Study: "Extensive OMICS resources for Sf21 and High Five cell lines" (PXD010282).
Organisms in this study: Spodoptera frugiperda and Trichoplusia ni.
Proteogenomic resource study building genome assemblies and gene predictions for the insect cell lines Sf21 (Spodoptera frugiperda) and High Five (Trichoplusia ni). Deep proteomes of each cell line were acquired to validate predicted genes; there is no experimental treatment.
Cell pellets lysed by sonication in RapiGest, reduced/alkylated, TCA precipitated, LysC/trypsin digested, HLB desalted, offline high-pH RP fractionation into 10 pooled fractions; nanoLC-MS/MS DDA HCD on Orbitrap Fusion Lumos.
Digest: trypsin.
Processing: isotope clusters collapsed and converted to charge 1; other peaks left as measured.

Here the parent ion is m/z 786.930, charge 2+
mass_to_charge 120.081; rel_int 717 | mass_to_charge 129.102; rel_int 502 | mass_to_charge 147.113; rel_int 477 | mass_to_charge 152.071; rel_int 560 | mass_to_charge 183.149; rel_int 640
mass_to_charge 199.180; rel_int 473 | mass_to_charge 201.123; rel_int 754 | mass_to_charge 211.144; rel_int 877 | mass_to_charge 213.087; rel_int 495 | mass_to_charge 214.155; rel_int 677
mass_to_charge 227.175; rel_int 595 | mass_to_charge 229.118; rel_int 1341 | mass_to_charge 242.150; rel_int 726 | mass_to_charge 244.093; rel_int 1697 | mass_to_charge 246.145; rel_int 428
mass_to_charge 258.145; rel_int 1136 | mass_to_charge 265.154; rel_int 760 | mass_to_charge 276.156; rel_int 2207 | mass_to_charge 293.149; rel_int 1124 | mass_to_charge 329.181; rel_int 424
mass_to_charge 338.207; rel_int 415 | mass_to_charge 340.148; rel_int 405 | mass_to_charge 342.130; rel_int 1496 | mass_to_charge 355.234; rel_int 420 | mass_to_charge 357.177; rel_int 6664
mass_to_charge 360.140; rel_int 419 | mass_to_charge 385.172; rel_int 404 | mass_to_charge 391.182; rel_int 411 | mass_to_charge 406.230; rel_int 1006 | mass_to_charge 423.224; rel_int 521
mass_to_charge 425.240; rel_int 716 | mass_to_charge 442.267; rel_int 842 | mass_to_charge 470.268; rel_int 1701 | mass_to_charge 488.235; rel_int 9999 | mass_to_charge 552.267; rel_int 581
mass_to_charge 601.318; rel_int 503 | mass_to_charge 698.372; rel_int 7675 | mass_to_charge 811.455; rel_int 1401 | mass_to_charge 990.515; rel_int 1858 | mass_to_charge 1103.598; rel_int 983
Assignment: none found
Neutral mass: 1571.845 Da